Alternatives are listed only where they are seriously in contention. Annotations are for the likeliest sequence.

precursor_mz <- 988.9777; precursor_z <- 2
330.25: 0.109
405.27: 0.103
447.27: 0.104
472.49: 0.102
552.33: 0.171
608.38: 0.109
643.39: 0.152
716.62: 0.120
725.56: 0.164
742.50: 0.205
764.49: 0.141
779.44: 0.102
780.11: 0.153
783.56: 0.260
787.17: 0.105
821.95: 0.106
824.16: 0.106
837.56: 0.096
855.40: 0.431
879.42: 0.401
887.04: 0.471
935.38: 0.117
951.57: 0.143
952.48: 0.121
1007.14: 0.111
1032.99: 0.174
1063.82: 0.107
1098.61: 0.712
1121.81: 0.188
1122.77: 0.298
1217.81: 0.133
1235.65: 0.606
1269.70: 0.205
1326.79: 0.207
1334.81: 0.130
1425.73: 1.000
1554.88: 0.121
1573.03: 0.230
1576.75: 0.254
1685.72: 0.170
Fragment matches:
| m/z | ion |
|---|---|
| 405.27 | y4 |
| 552.33 | y5 |
| 643.39 | b7 |
| 725.56 | b8-NH3 |
| 742.50 | b8 |
| 764.49 | y7 |
| 837.56 | b9-H2O |
| 855.40 | b9 |
| 879.42 | y8 |
| 1098.61 | b12 |
| 1122.77 | y11 |
| 1235.65 | y12 |
| 1326.79 | b14 |
| 1334.81 | y13 |
| 1425.73 | b15 |
| 1554.88 | b16-H2O |
| 1573.03 | b16 |
| 1576.75 | y16 |
| 1685.72 | b17 |
Best candidate: VSDVGNAVLDGADLVM(ox)LSGE - 0.99
Mods: oxidation on M16; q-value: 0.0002; Measured neutral mass: 1975.941 Da

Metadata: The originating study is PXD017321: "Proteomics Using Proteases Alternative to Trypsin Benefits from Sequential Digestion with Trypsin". The biological material was derived from Schizosaccharomyces pombe OY26. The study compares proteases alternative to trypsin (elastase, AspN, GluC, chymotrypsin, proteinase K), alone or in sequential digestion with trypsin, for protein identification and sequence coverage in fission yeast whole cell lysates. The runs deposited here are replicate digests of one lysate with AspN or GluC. Sample conditions: strain: oy26; material: whole cell lysate; extract: in-gel digest with GluC. Digested with Glu-C. Peptides were fragmented with CID and the spectra were recorded on LTQ Orbitrap Elite. MS2 resolution: low (0.5 m/z tolerance).